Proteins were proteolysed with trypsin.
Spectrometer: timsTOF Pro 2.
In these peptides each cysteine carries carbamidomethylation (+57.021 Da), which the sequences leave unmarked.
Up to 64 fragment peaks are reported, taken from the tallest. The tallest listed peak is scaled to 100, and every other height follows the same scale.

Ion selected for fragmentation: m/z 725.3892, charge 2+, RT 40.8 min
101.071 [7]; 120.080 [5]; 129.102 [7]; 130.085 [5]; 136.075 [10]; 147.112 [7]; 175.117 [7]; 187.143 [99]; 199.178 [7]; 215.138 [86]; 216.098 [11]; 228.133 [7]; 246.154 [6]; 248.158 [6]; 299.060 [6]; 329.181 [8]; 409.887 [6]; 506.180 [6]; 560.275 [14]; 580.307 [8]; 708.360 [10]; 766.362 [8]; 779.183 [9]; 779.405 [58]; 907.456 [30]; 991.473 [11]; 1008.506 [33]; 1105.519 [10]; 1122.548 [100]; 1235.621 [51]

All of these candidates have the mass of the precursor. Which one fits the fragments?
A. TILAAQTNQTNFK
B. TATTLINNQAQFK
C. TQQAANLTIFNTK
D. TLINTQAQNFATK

Result: D, TLINTQAQNFATK. Per candidate, the matched b and y ions number 4 for A, 1 for B, 2 for C and 10 for D.

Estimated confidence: 0.99
Peak labels:
y1 +K 147.112
y2 +T 248.158
y5 +NFA 580.307
y6 +Q 708.360
y7 +A 779.405
y8 +Q 907.456
y9 +T 1008.506
y10 +N 1122.548
y11 +I 1235.621
b2 +TL 215.138
y1-18 129.102
y1-17 130.085
y9-17 991.473
y10-17 1105.519
a2 187.143
internal-NT 216.098
internal-IN 228.133
internal-INT 329.181
imm Q 101.071
imm F 120.080